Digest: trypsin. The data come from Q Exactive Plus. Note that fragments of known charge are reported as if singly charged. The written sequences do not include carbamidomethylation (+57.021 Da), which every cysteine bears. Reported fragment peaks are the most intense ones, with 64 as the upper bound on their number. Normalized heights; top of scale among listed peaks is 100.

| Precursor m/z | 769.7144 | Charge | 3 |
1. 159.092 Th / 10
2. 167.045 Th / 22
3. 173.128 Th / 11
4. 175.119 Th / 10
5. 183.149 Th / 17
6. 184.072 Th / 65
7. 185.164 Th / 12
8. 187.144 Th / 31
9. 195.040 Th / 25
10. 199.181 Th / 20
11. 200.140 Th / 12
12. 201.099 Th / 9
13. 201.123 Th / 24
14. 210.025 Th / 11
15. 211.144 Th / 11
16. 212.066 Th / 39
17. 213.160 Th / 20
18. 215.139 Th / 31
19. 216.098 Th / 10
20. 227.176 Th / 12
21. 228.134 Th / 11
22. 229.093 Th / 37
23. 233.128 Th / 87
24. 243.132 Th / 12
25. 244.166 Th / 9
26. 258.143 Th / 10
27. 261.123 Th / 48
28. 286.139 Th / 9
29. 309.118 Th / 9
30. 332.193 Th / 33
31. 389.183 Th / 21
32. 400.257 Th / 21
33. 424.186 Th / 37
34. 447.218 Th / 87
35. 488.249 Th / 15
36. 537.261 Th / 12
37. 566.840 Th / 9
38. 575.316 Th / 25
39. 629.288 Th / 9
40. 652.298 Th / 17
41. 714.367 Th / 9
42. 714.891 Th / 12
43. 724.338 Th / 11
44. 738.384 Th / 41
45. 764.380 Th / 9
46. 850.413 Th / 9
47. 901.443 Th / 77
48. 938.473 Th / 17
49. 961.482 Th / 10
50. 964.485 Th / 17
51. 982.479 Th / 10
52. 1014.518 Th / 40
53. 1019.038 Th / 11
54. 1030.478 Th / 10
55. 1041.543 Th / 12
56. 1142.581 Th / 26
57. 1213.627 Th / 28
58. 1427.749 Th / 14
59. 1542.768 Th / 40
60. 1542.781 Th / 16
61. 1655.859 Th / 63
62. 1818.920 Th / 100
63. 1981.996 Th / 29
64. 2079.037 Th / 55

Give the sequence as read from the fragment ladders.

The precursor at m/z 769.7144 with charge 3+ has a neutral mass of 2306.121 Da.

The y ions, taken from the C-terminus, build up from water plus a proton (19.018):
y? 332.193: +313.175 = an unassigned stretch
y? 447.218: +115.025 = D
y? 575.316: +128.098 = K
y? 738.384: +163.068 = Y
y? 901.443: +163.059 = Y
y? 1014.518: +113.075 = L/I
y? 1142.581: +128.063 = Q
y? 1213.627: +71.046 = A
y? 1427.749: +214.122 = a gap that may be L/I + T (this step gives no order)
y? 1542.781: +115.032 = D
y? 1655.859: +113.078 = L/I
y? 1818.920: +163.061 = Y
y? 1981.996: +163.076 = Y
y? 2079.037: +97.041 = P
Mass difference, last y ion to MH+: 228.09 = a gap that may be D + L/I, or E + V, or M + P, or N + N (this step gives no order)

Together the steps give [228.09]PYYLD[214.122]AQLYYKD[313.175], with each open stretch written as its mass. Any L could be I.

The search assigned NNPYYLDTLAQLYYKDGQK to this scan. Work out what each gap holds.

228.09: NN, 228.086 by calculation
214.122: TL, 214.132 by calculation
313.175: GQK, 313.175 by calculation
Peptide mass: 2306.122 Da (calculated).

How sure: near certain
Interpreted peaks:
187.144 int. TL-CO
201.099 a2
212.066 b2-NH3
215.139 int. TL
229.093 b2
233.128 int. PY-CO
258.143 y2-NH3
261.123 int. PY
309.118 b3-NH3
332.193 y3
424.186 int. PYY
447.218 y4
575.316 y5
652.298 int. PYYLD
738.384 y6
901.443 y7
982.479 y16-H2O 2+
1014.518 y8
1142.581 y9
1213.627 y10
1427.749 y12
1542.781 y13
1655.859 y14
1818.920 y15
1981.996 y16
2079.037 y17